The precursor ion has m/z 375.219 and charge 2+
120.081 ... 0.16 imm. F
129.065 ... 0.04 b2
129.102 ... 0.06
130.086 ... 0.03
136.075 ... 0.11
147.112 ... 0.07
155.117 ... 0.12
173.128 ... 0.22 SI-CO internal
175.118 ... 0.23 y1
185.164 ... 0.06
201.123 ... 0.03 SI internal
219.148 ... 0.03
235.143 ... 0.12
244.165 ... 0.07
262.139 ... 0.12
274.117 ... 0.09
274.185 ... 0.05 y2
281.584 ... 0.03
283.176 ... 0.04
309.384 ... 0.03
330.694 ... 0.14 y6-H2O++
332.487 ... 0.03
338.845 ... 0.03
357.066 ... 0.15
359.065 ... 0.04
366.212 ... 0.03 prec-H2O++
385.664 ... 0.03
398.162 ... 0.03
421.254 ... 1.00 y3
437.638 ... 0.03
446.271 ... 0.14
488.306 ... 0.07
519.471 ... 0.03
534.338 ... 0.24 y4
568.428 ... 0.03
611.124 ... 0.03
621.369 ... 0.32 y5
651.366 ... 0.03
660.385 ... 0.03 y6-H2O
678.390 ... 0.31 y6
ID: AGSIFVR
Estimated confidence: very strong
Modifications: none
Molecular formula: C34H56N10O9
Calculated mass: 748.4232 Da
Bonds covered: 6 of 6
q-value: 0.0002
Order not shown by the fragments: none

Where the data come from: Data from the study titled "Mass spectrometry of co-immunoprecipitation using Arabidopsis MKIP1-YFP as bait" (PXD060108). The biological material was derived from Arabidopsis thaliana. Sample conditions: strain: Col-0; extract: anti-YFP co-immunoprecipitate. Proteins were digested with trypsin. Instrument = Q Exactive. These are deconvoluted peaks, so an ion of higher charge, the precursor included, can appear at its 1+ m/z.